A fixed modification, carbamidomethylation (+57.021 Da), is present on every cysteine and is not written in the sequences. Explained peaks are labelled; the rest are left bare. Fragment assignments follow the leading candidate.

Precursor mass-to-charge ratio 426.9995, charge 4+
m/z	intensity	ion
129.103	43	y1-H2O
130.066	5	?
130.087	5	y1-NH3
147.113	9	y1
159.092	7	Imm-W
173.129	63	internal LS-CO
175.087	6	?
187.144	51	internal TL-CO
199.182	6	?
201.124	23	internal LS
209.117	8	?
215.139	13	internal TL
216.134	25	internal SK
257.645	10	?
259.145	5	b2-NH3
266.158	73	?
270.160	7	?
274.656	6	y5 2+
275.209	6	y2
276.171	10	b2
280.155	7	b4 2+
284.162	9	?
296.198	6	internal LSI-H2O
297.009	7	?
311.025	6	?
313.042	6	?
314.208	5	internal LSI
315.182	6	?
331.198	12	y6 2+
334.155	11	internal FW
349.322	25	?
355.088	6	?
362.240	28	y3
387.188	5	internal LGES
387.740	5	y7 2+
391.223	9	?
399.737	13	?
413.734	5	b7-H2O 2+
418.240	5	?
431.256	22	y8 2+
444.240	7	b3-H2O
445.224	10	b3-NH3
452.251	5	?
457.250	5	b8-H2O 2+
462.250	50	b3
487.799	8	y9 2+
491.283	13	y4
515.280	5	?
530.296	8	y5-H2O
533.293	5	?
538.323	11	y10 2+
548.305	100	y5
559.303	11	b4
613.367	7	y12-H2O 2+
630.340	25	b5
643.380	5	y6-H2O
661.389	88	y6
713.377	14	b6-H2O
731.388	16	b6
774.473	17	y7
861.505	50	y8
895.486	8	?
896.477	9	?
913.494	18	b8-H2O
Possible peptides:
1. KFWPATLSILGESKK [99%]
Error: +4.6 ppm; Protein's organism: Homo sapiens; Order not fixed by the main ion series: K1-F2

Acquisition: The origin of the sample is Homo sapiens. The proteins underwent trypsin digestion. Acquired with HCD fragmentation.